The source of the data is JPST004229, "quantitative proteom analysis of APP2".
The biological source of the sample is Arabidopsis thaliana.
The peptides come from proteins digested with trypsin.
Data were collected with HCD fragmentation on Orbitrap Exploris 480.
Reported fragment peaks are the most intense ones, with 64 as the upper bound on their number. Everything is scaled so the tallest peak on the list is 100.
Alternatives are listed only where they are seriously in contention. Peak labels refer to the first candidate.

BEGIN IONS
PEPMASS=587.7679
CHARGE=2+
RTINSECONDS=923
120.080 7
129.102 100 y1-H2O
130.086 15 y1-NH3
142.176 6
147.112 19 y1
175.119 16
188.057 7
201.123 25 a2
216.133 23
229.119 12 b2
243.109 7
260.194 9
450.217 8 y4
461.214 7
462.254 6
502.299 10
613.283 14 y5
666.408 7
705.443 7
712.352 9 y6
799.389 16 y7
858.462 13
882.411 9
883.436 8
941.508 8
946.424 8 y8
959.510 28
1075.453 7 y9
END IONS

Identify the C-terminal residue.
Lysine (K).

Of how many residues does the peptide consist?
Peptide length = 10 residues.

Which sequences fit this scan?
VEM[+15.9949]SVYDSTK
Reliability: near certain

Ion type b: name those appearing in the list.
b2.

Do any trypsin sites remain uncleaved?
There are none.

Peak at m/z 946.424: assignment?
m/z 946.424 represents y8, namely the last 8 residues (MSVYDSTK), charge 1+.

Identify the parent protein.
Translation initiation factor IF-1, chloroplastic (At4g11175, O82499), residues 121 to 130 (shared; other genes: 2).